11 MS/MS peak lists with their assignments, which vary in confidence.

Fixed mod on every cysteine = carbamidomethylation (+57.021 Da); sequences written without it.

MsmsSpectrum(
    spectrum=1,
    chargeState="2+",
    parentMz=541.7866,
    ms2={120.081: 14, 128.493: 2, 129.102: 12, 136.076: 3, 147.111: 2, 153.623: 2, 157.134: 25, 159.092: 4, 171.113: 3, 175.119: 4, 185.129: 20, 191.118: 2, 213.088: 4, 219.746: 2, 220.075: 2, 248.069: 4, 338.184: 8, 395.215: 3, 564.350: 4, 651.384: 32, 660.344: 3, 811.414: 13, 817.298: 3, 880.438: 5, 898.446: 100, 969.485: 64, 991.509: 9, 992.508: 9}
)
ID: IASCSLLYR
Est. probability: 0.50
Runners-up: IASCSLIYR, 0.50
Neutral mass: 1081.559 Da
Identified fragments, taking the likeliest candidate: 136.076 = imm Y | 157.134 = a2 | 175.119 = y1 | 185.129 = b2 | 220.075 = internal-SC-28 | 248.069 = internal-SC | 338.184 = y2 | 564.350 = y4 | 651.384 = y5 | 811.414 = y6 | 880.438 = y7-18 | 898.446 = y7 | 969.485 = y8

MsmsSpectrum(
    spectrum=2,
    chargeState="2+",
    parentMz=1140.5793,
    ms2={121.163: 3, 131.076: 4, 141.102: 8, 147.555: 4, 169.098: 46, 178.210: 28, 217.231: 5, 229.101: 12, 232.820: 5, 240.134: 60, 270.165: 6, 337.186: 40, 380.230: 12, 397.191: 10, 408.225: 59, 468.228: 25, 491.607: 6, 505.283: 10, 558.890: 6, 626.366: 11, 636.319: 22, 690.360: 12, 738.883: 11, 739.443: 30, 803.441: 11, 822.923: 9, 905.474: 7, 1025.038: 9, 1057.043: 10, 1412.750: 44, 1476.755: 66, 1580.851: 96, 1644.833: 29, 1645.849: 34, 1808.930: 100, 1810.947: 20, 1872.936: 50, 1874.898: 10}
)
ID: unidentified
Neutral mass: 2279.144 Da

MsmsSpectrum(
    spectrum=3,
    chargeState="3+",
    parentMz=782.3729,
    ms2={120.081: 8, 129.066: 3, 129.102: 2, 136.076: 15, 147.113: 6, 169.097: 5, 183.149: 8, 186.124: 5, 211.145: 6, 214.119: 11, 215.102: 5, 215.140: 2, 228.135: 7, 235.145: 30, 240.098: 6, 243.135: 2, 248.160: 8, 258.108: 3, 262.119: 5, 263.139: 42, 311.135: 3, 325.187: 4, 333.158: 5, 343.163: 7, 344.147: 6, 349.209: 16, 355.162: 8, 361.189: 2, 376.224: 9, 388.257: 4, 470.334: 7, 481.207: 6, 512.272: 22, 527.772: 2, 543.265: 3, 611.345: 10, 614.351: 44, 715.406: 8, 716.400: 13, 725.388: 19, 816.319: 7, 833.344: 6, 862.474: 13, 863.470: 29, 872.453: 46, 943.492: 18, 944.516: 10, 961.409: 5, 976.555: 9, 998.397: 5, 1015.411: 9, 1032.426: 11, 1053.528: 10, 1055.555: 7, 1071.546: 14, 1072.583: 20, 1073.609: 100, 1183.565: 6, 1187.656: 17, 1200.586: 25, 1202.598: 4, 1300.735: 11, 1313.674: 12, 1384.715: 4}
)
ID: VNEFNNNQALEQAFNVYTTK via the M+1 peak
Est. probability: 0.90
Chemical formula: C103H154N28O35
Theoretical neutral mass: 2343.1131 Da
Neutral mass: 2344.097 Da (M+1 peak)
Identified fragments: 120.081 = imm F | 129.102 = y1-18 | 136.076 = imm Y | 147.113 = y1 | 186.124 = a2 | 214.119 = b2 | 248.160 = y2 | 333.158 = internal-AFN | 343.163 = b3 | 349.209 = y3 | 361.189 = internal-FNV | 512.272 = y4 | 527.772 = y9-17^2 | 611.345 = y5 | 725.388 = y6 | 872.453 = y7 | 943.492 = y8 | 1053.528 = y9-18 | 1071.546 = y9 | 1183.565 = y10-17 | 1200.586 = y10 | 1313.674 = y11 | 1384.715 = y12

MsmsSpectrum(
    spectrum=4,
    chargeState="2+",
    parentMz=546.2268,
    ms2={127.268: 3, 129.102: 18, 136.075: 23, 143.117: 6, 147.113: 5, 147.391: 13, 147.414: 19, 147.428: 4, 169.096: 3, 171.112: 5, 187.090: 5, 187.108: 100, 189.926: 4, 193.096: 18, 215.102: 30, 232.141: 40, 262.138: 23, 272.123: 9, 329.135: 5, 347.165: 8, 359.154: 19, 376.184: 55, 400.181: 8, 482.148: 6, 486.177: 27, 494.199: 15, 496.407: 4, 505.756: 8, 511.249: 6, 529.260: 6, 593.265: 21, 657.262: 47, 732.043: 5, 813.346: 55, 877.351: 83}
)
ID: not identified
Neutral mass: 1090.439 Da

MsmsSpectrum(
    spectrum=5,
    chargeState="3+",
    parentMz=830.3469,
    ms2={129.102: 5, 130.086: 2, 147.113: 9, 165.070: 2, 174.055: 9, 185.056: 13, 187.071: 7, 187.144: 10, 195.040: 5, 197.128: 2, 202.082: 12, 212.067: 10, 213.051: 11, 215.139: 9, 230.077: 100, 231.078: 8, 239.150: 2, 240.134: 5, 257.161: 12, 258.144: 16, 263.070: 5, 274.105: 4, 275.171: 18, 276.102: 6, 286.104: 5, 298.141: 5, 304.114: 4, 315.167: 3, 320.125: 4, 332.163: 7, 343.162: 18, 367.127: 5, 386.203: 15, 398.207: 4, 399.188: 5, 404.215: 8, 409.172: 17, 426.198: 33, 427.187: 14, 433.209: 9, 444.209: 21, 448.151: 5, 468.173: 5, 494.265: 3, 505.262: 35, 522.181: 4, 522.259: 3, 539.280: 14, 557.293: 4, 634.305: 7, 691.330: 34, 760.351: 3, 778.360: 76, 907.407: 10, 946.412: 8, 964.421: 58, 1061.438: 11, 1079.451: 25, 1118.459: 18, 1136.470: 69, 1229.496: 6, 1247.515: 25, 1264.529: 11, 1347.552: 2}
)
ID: EDQSSSELSVDSDSSETDDSKNK
Est. probability: 0.45
Neutral mass: 2488.019 Da
Identified fragments: 129.102 = y1-18 | 130.086 = y1-17 | 147.113 = y1 | 1247.515 = b12-17 | 1264.529 = b12

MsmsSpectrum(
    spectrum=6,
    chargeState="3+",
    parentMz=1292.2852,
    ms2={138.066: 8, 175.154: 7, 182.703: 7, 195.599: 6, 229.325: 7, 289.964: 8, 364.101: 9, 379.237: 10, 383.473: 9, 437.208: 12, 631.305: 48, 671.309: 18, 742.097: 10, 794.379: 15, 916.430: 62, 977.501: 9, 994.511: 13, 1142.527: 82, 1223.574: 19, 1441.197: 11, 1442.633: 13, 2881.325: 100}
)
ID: SNDPASVPLLPPGANPPYPSNPYASASAPEPSTPGSDQK
Est. probability: 0.60
Neutral mass: 3873.834 Da
Identified fragments: 195.599 = y3^2 | 631.305 = y6 | 671.309 = b7 | 916.430 = y9 | 977.501 = b10-17 | 994.511 = b10 | 1142.527 = y11 | 2881.325 = y29

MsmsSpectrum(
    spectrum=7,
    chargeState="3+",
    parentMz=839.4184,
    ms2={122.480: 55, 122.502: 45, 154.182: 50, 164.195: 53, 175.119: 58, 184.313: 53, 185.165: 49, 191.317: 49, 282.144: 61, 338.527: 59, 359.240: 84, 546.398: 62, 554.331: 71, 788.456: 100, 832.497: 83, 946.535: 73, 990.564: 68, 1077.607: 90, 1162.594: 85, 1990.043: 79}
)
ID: no reliable match
Neutral mass: 2515.233 Da

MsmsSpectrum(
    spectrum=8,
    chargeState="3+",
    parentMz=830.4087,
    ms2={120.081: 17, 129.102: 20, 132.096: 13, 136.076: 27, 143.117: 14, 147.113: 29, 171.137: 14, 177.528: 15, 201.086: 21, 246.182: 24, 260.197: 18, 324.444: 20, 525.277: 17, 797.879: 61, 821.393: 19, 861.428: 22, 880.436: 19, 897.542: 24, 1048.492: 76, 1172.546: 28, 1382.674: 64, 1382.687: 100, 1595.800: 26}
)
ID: TGEAFLLYPDPIYEKFDEDVK
Est. probability: 0.90
Chemical formula: C117H169N23O37
Theoretical neutral mass: 2488.2050 Da
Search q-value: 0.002
Neutral mass: 2488.204 Da
Identified fragments: 120.081 = imm F | 129.102 = y1-18 | 136.076 = imm Y | 147.113 = y1 | 201.086 = internal-EA | 246.182 = y2 | 797.879 = y13^2 | 880.436 = y7 | 1172.546 = y9 | 1382.687 = y11

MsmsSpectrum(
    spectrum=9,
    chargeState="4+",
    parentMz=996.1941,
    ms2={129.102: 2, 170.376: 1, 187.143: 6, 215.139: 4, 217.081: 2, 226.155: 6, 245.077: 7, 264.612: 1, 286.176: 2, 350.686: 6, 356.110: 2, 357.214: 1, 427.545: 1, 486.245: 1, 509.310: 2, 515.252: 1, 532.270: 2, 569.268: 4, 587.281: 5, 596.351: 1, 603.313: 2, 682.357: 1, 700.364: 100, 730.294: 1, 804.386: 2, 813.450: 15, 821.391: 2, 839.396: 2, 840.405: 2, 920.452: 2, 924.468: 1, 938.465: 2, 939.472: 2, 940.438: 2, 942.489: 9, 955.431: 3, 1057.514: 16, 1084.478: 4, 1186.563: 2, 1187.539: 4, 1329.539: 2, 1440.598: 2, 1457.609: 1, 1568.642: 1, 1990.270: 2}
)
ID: TLAAM(+15.99)TSFVESDGEGAEPKPSVSEDDEEDELPARDEL
Est. probability: 0.90
Chemical formula: C165H257N41O71S
Theoretical neutral mass: 3980.7481 Da
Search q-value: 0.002
Neutral mass: 3980.747 Da
Identified fragments: 187.143 = a2 | 215.139 = b2 | 217.081 = internal-ES | 226.155 = internal-PK | 245.077 = internal-ED | 286.176 = b3 | 350.686 = y6^2 | 357.214 = b4 | 509.310 = internal-PKPSV | 515.252 = y4-17 | 532.270 = y4 | 569.268 = internal-PARDE | 587.281 = b6-18 | 603.313 = y5 | 682.357 = y6-18 | 700.364 = y6 | 813.450 = y7 | 821.391 = b8-18 | 839.396 = b8 | 920.452 = b9-18 | 938.465 = b9 | 939.472 = b9 13C | 942.489 = y8 | 1057.514 = y9 | 1186.563 = y10

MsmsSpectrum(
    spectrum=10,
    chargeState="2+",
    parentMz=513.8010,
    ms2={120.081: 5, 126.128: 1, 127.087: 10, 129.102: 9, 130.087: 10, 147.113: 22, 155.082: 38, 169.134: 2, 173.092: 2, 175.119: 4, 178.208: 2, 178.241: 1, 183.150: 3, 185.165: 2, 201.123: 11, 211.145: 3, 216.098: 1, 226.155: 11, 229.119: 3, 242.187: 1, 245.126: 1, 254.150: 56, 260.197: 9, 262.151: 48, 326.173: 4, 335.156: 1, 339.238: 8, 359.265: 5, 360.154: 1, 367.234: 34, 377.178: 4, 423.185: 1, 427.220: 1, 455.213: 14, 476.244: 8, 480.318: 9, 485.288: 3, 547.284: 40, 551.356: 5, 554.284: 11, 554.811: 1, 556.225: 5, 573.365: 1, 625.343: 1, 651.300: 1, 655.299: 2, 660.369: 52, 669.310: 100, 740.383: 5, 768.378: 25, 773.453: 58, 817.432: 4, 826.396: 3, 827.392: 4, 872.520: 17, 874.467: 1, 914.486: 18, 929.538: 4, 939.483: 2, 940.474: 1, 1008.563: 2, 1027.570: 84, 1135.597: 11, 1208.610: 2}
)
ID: GPVLEAVVSR
Est. probability: 0.90
Chemical formula: C45H79N13O14
Theoretical neutral mass: 1025.5869 Da
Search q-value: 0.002
Neutral mass: 1025.587 Da
Identified fragments: 127.087 = a2 | 155.082 = b2 | 175.119 = y1 | 226.155 = a3 | 245.126 = y2-17 | 254.150 = b3 | 262.151 = y2 | 339.238 = a4 | 367.234 = b4 | 485.288 = y9^2 | 660.369 = y6 | 773.453 = y7 | 872.520 = y8

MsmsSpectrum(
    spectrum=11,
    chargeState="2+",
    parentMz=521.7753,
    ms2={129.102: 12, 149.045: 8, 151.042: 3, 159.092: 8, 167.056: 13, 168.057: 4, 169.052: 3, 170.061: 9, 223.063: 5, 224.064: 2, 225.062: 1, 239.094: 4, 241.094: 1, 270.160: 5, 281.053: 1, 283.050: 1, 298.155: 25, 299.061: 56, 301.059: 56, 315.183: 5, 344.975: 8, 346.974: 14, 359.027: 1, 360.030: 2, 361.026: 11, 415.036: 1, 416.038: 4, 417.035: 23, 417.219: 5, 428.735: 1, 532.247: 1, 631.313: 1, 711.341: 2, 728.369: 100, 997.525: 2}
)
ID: WKPVDQNR
Est. probability: 0.95
Chemical formula: C46H71N15O13
Theoretical neutral mass: 1041.5356 Da
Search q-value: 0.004
Neutral mass: 1041.536 Da
Identified fragments: 159.092 = imm W | 298.155 = b2-17 | 315.183 = b2 | 417.219 = y3 | 428.735 = y7^2 | 532.247 = y4 | 631.313 = y5 | 711.341 = y6-17 | 728.369 = y6

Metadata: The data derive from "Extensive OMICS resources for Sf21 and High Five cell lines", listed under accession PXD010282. Species listed for the study: Spodoptera frugiperda and Trichoplusia ni. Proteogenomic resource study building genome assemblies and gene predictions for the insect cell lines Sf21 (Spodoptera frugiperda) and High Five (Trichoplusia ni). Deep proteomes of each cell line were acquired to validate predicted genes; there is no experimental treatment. Digestion of the proteins employed trypsin. The peak lists were processed by MaxQuant, which moves fragments of known charge to their 1+ m/z.